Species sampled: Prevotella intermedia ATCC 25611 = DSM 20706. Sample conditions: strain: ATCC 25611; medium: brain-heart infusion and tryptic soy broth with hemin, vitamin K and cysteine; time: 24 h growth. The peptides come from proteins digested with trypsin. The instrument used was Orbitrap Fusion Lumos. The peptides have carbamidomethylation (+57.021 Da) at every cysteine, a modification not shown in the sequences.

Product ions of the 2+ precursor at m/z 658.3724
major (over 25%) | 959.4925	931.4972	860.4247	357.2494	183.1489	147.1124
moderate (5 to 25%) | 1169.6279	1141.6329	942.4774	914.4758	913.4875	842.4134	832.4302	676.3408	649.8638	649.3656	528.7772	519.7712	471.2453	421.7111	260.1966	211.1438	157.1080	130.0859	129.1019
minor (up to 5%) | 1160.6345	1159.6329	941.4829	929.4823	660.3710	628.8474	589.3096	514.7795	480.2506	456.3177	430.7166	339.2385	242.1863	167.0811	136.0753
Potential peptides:
1. RPAYTSPSVPIK | 99%
Monoisotopic mass: 1314.7296 Da
Precursor mass error: +0.5 ppm
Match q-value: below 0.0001
Ion assignments: y1-H2O (129.1019) | y1-NH3 (130.0859) | imm(Y) (136.0753) | y1 (147.1124) | internal PI-CO (183.1489) | internal PI (211.1438) | y2-H2O (242.1863) | y2 (260.1966) | y3-H2O (339.2385) | y3 (357.2494) | b8-H2O^2 (421.7111) | b8^2 (430.7166) | y4 (456.3177) | b9-H2O^2 (471.2453) | b9^2 (480.2506) | b10-H2O^2 (519.7712) | b10^2 (528.7772) | b5 (589.3096) | p-H2O^2 (649.3656) | p-NH3^2 (649.8638) | b6 (676.3408) | a8 (832.4302) | b8-H2O (842.4134) | b8 (860.4247) | a9 (931.4972) | b9-H2O (941.4829) | b9 (959.4925) | y11-H2O (1141.6329) | y11 (1159.6329) | y11 iso1 (1160.6345) | b11 (1169.6279)